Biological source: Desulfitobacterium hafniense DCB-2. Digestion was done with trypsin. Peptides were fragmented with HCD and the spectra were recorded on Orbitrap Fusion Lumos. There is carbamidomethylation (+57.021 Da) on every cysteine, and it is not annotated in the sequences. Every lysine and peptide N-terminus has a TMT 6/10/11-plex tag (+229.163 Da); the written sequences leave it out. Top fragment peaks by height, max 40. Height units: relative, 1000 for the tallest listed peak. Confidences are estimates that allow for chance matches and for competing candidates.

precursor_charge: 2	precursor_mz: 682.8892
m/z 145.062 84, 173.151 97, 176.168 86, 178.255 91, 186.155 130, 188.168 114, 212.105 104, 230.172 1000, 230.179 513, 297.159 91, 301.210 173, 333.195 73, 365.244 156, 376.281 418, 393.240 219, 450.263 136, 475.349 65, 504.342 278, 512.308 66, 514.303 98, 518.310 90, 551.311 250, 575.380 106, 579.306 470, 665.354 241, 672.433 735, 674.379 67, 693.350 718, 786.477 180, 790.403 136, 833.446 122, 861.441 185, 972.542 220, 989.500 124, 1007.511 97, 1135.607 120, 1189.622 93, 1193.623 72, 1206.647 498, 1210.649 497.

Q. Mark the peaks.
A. y1 at 376.281; y2 at 504.342; y3 at 575.380; y4 at 672.433; y5 at 786.477; y7 at 972.542; b1 at 393.240; b2 at 450.263; b3 at 579.306; b4 at 693.350; b5 at 790.403; b6 at 861.441; b7 at 989.500; a1 at 365.244; a3 at 551.311; a4 at 665.354; a6 at 833.446; precursor-NH3^2 at 674.379; internal NP at 212.105; internal PAQ at 297.159; tag ion at 230.172

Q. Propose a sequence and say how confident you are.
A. YGENPAQK - almost certain

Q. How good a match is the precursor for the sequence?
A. Using the theoretical m/z of 682.8824, one obtains an error of +10.0 ppm.

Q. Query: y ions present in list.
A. y1, y2, y3, y4, y5 and y7.

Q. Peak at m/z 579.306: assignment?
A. That's b3 at m/z 579.306, in other words the first 3 residues (YGE), charge 1+.